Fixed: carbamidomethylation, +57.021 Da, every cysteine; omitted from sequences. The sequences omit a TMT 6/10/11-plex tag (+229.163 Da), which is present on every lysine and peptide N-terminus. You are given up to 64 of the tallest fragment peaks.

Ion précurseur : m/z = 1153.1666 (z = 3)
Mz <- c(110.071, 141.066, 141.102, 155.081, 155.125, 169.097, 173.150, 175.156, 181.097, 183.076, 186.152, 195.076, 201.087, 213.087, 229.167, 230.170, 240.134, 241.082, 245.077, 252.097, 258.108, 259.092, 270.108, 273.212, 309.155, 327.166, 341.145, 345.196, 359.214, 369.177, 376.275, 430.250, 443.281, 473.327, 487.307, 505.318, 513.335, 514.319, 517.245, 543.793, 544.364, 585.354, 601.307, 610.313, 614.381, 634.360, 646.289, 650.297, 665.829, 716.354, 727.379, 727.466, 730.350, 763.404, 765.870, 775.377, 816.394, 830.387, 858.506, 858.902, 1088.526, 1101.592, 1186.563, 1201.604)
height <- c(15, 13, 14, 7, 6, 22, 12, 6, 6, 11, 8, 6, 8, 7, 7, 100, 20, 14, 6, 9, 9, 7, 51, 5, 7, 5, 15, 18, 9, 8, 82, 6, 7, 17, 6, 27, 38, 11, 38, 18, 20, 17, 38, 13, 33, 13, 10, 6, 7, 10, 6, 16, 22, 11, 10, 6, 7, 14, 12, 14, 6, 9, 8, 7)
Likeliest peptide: DGDEKT[+79.9663]DEEAEGPYS[+79.9663]DNEMLTHK
Probability correct: 55%
Could also be: DGDEKT[+79.9663]DEEAEGPY[+79.9663]SDNEMLTHK (45%)
Precursor neutral mass: 3456.478 Da
Interpreted peaks (best match): imm. H at 110.071 | internal-GP at 155.081 | internal-EA-18 at 183.076 | internal-EA at 201.087 | intact tag at 230.170 | internal-EE-18 at 241.082 | internal-DE at 245.077 | internal-AEG at 258.108 | internal-EE at 259.092 | b1 at 345.196 | y1 at 376.275 | internal-EK at 487.307 | y2 at 513.335 | b3 at 517.245 | b6-98^2 at 543.793 | b7-98^2 at 601.307 | y3 at 614.381 | b4 at 646.289 | b7^2 at 650.297 | b8-98^2 at 665.829 | y4 at 727.466 | b9-98^2 at 730.350 | b10-98^2 at 765.870 | b11-98^2 at 830.387 | y5 at 858.506 | b12-98^2 at 858.902 | y7 at 1101.592 | b7-98 at 1201.604

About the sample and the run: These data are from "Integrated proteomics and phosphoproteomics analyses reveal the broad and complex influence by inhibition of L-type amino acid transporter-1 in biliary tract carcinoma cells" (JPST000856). The sample under study is from Homo sapiens. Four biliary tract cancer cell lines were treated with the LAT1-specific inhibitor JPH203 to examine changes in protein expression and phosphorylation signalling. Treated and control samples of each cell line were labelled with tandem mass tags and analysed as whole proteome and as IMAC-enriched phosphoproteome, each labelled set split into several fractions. The sample: strain: HuCCT1; material: biliary tract cancer cells; extract: IMAC phosphopeptide enrichment. The proteins were cleaved with trypsin. MS used: Q Exactive.